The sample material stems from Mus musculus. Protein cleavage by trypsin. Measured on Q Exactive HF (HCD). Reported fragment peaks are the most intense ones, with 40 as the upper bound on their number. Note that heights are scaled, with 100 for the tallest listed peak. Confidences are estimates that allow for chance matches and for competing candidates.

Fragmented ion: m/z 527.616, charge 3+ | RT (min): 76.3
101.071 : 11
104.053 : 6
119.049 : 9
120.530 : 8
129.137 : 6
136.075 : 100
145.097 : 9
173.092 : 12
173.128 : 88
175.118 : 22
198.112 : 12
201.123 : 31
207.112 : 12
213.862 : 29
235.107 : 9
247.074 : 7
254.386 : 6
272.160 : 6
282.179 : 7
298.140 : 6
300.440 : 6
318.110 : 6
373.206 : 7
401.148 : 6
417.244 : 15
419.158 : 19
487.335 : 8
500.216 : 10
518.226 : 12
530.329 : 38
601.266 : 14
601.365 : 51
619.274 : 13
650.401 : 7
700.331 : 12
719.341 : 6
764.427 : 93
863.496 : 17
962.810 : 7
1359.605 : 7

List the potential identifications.
1) TVTAMDVVYALK[Glutaryl]R - 90%

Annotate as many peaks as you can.
104.05 [immonium M], 136.08 [immonium Y], 145.10 [int(TA-CO)], 173.09 [int(TA)], 173.13 [a2], 175.12 [y1], 201.12 [b2], 207.11 [int(YA-CO)], 235.11 [int(YA)], 247.07 [int(MD)], 272.16 [int(VTA)], 318.11 [int(AMD)], 373.21 [b4], 417.24 [y2], 419.16 [int(TAMD)], 530.33 [y3], 601.27 [b6-H2O], 601.37 [y4], 619.27 [b6], 700.33 [b7-H2O], 764.43 [y5], 863.50 [y6]

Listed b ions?
b2, b4 and b6.

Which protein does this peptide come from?
Histone H4 (H4c1, P62806), residues 81 to 93 (shared; other genes: 1).

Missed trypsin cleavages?
No.

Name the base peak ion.
The annotation at m/z 136.075 is immonium Y, which stands for the immonium ion of tyrosine.